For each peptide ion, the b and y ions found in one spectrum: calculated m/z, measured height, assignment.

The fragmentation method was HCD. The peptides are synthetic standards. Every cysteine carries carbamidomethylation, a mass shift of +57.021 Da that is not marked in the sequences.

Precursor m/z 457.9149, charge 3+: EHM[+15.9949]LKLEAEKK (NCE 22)
147.113 | 56 <y1>
267.109 | 40 <b2>
275.208 | 55 <y2>
328.165 | 8 <b5++>
359.211 | 41 <y6++>
384.707 | 24 <b6++>
414.144 | 10 <b3>
423.258 | 12 <y7++>
475.287 | 24 <y4>
479.800 | 15 <y8++>
549.268 | 60 <b9++>
553.318 | 100 <y9++>
613.316 | 77 <b10++>
655.323 | 15 <b5>
717.414 | 25 <y6>
1097.530 | 8 <b9>

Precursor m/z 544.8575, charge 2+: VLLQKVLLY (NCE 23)
182.081 | 64 <y1>
213.160 | 74 <b2>
295.165 | 32 <y2>
326.244 | 16 <b3>
397.779 | 8 <b7++>
408.249 | 4 <y3>
438.781 | 51 <y7++>
454.321 | 24 <b8++>
495.323 | 11 <y8++>
507.318 | 2 <y4>
582.397 | 11 <b5>
635.413 | 17 <y5>
681.466 | 12 <b6>
763.471 | 37 <y6>
794.550 | 46 <b7>
876.555 | 100 <y7>
907.634 | 59 <b8>
989.639 | 9 <y8>

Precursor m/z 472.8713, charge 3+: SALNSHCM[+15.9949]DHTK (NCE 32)
147.113 | 41 <y1>
159.076 | 72 <b2>
248.160 | 34 <y2>
385.219 | 25 <y3>
516.205 | 54 <y8++>
516.697 | 9 <b9++>
573.227 | 64 <y9++>
629.769 | 100 <y10++>
665.287 | 22 <y11++>
807.312 | 35 <y6>
1031.403 | 9 <y8>

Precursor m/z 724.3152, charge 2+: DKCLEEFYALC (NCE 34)
179.048 | 100 <y1>
244.129 | 2 <b2>
292.133 | 30 <y2>
363.170 | 2 <y3>
404.160 | 4 <b3>
461.702 | 1 <b7++>
517.244 | 3 <b4>
526.233 | 1 <y4>
543.234 | 1 <b8++>
578.753 | 1 <b9++>
646.286 | 3 <b5>
673.301 | 1 <y5>
775.329 | 4 <b6>
922.398 | 7 <b7>
1085.461 | 3 <b8>
1156.498 | 5 <b9>
1269.582 | 1 <b10>

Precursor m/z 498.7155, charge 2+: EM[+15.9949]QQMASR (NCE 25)
262.151 | 87 <y2>
277.085 | 25 <b2>
333.188 | 100 <y3>
360.677 | 27 <y6++>
464.229 | 86 <y4>
592.287 | 76 <y5>
720.346 | 75 <y6>

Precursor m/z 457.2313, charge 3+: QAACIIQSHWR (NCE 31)
175.119 | 23 <y1>
200.103 | 4 <b2>
249.632 | 31 <y3++>
271.140 | 17 <b3>
293.148 | 9 <y4++>
357.178 | 14 <y5++>
361.198 | 38 <y2>
413.720 | 31 <y6++>
470.262 | 32 <y7++>
498.257 | 47 <y3>
550.277 | 29 <y8++>
585.289 | 100 <y4>
585.795 | 14 <y9++>
621.314 | 4 <y10++>
713.348 | 99 <y5>
826.432 | 60 <y6>
939.516 | 18 <y7>

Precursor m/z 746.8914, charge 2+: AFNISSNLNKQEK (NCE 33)
147.113 | 11 <y1>
219.113 | 52 <b2>
276.155 | 8 <y2>
333.156 | 100 <b3>
404.214 | 11 <y3>
437.243 | 1 <y7++>
446.240 | 9 <b4>
480.759 | 3 <y8++>
524.275 | 14 <y9++>
532.309 | 15 <y4>
533.272 | 4 <b5>
580.817 | 11 <y10++>
620.304 | 1 <b6>
637.839 | 26 <y11++>
646.352 | 17 <y5>
711.373 | 9 <y12++>
734.347 | 1 <b7>
759.436 | 10 <y6>
847.431 | 3 <b8>
873.479 | 12 <y7>
960.511 | 29 <y8>
1047.543 | 89 <y9>
1089.569 | 1 <b10>
1160.627 | 15 <y10>
1217.627 | 2 <b11>
1274.670 | 13 <y11>
1346.670 | 2 <b12>

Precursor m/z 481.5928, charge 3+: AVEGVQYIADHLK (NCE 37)
147.113 | 38 <y1>
171.113 | 79 <b2>
260.197 | 34 <y2>
300.155 | 9 <b3>
348.706 | 8 <y6++>
357.177 | 15 <b4>
397.256 | 100 <y3>
456.245 | 8 <b5>
512.283 | 33 <y4>
583.320 | 100 <y5>
696.404 | 80 <y6>
859.467 | 74 <y7>
987.526 | 21 <y8>